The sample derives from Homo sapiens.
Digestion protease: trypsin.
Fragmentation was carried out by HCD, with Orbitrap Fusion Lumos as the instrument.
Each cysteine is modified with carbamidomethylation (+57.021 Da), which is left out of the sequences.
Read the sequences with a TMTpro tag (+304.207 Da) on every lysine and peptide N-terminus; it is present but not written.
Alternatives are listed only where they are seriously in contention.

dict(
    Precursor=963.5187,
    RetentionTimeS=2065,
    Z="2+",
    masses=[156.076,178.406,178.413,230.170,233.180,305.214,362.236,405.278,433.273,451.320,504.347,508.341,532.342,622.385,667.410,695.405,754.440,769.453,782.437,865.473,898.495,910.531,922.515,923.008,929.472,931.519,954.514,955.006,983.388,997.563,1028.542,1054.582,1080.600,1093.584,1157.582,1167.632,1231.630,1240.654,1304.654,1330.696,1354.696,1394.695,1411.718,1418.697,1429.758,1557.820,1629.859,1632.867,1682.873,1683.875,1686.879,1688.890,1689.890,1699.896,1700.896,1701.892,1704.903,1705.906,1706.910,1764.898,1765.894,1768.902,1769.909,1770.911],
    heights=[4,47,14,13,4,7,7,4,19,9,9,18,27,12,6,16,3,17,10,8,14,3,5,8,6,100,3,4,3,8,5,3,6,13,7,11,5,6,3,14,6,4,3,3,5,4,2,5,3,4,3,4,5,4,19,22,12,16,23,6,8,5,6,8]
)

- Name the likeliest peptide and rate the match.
  1) GAVYSM[+15.9949]VEFNGK | 99%

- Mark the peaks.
  931.519 is precursor-CH4SO 2+; 532.342 is b3; 433.273 is b2; 508.341 is y2; 769.453 is y4; 695.405 is b4; 898.495 is y5; 1330.696 is y9-CH4SO; 1093.584 is b8-CH4SO; 622.385 is y3; 1167.632 is y8-CH4SO; 782.437 is b5; 504.347 is a3; 451.320 is y1; 997.563 is y6; 865.473 is b6-CH4SO; 305.214 is cleaved tag; 1157.582 is b8; 362.236 is b1; 1354.696 is b10-CH4SO; 929.472 is b6; 667.410 is a4; 1240.654 is b9-CH4SO; 1080.600 is y7-CH4SO; 1231.630 is y8; 1028.542 is b7; 1429.758 is y10-CH4SO; 1394.695 is y9; 405.278 is a2; 955.006 is precursor-NH3 2+; 1411.718 is b11-CH4SO; 754.440 is a5; 1304.654 is b9; 1418.697 is b10; 954.514 is precursor-H2O 2+

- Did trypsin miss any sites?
  Missed sites: 0.